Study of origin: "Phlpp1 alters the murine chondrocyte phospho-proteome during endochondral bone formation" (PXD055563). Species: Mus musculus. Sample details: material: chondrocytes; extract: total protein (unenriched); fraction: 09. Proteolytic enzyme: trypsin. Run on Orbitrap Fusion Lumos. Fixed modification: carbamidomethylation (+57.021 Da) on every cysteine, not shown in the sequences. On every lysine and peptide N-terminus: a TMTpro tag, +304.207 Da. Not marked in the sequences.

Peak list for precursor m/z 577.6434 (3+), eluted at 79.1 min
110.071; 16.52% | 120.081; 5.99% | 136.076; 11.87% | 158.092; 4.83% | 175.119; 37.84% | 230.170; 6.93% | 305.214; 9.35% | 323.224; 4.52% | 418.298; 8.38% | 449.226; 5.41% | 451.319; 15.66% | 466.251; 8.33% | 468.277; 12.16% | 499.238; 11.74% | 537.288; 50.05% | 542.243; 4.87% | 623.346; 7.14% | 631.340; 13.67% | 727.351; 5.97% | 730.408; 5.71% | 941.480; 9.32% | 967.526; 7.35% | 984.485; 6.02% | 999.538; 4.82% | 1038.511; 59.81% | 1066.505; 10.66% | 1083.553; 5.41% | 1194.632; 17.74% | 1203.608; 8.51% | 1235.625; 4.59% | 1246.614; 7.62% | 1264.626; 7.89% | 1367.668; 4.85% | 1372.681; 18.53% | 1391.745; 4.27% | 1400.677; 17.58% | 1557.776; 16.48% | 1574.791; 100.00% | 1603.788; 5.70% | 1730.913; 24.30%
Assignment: YYVTIIDAPGHR + a sodium ion in place of a proton (+21.982 Da) (site open) - fairly confident, 90%
Protein: Elongation factor 1-alpha 1 (Eef1a1, P10126)
Residues: 85-96
Species: Mus musculus
Matched peaks: 175.119 (y1 +R), 466.251 (y4 +PGH), 537.288 (y5 +A), 468.277 (b1 +Y), 631.340 (b2 +Y), 730.408 (b3 +V), 1194.632 (b7), 158.092 (y1-NH3), 449.226 (y4-NH3), 984.485 (y9-NH3), 1083.553 (y10-NH3), 1246.614 (y11-NH3), 1730.913 (precursor), 110.071 (H immonium), 136.076 (Y immonium), 305.214 (tag ion)